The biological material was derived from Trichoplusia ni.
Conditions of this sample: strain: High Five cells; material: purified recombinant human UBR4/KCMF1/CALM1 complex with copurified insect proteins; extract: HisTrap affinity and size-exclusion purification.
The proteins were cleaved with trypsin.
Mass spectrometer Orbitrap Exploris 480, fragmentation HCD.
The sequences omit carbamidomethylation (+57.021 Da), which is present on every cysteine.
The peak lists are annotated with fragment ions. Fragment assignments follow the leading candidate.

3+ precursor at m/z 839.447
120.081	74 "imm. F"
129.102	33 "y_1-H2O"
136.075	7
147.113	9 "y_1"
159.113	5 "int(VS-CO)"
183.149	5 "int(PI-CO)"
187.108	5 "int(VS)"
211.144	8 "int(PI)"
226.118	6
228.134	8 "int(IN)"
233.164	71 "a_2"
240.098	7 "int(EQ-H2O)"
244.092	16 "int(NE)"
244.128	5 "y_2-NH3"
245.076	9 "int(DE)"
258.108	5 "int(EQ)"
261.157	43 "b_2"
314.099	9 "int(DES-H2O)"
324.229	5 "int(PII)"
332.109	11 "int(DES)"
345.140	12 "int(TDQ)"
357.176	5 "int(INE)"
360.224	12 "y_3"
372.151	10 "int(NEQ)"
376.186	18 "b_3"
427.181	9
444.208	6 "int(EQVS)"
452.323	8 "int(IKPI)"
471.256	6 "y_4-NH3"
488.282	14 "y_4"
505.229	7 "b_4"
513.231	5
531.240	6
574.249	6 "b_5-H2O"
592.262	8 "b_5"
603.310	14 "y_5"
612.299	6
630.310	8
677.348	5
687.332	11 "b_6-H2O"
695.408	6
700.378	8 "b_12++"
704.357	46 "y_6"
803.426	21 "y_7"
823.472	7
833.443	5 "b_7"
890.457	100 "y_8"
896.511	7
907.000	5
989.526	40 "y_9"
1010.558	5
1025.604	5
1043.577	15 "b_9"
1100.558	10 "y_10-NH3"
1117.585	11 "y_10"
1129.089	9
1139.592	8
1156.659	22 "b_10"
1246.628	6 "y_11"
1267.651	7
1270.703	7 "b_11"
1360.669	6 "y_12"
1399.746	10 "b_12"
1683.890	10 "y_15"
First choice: FLDESIKPIINEQVSVTDQVNK - 0.99
Mods: none
Elemental formula: C111H182N28O38
Calculated mass: 2515.3170 Da
Intensity explained: 87%
Observed mass: 2515.319 Da
Residues whose order the peaks leave open: F1-L2, I6-K7, P8-I9, V20-N21